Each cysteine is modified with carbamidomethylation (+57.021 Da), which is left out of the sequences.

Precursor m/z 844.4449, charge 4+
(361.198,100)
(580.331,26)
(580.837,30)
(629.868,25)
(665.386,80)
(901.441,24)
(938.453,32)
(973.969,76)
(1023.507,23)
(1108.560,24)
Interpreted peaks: 361.198 = y2, 938.453 = y16 2+, 973.969 = y17 2+, 1023.507 = y18 2+, 1108.560 = y20 2+, 580.331 = b11 2+, 629.868 = b12 2+, 665.386 = b13 2+, 901.441 = y15-NH3 2+, 580.837 = b11 2+ isotope
Possible peptides: {"KVGVKHPDQAVVAVAGPIDHGQVHMTNLDWR": "tentative, 60%", "another sequence or form": "tentative, 40%"}
Measured neutral mass: 3373.750 Da

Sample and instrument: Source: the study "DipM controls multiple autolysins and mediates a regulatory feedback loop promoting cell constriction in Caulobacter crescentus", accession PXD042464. Species: Caulobacter vibrioides. The sample: strain: NA1000 derivative; material: cells; extract: anti-FLAG co-immunoprecipitation after formaldehyde crosslinking. Protease for the digest: trypsin. Peptides were fragmented with HCD and the spectra were recorded on Q Exactive Plus.